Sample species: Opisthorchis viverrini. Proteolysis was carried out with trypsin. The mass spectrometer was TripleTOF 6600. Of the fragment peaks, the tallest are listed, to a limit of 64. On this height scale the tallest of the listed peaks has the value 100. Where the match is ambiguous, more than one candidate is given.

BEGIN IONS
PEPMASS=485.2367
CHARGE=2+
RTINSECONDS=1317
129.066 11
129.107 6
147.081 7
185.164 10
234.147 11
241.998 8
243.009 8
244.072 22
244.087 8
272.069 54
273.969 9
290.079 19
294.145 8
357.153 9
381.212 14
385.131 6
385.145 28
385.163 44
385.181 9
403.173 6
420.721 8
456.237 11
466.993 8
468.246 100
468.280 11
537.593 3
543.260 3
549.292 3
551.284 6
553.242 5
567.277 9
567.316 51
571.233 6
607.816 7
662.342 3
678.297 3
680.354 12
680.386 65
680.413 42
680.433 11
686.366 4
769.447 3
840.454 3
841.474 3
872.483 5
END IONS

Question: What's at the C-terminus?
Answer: K, lysine.

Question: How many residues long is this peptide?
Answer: 8 residues.

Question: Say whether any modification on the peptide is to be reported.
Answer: Yes, as follows: carbamidomethylation on C2.

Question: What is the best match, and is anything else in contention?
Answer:
#1 EC[Carbamidomethyl]LVSFSK	very high, 99%

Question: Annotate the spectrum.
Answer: y2 = 234.147 | y3 = 381.212 | y4 = 468.246 | y5 = 567.316 | y6 = 680.386 | y7 = 840.454 | y7(2+) = 420.721 | b2 = 290.079 | b3 = 403.173 | y5-18 = 549.292 | b2-18 = 272.069 | b3-18 = 385.163

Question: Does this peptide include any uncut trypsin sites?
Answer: Missed sites: 0.

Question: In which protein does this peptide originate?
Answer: Cytosol aminopeptidase domain-containing protein (T265_03902, A0A075AH76), residues 71 to 78.

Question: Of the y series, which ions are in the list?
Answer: y2, y3, y4, y5, y6 and y7.

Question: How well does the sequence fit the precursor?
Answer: The calculated m/z is 485.2391, so the error is -5.0 ppm.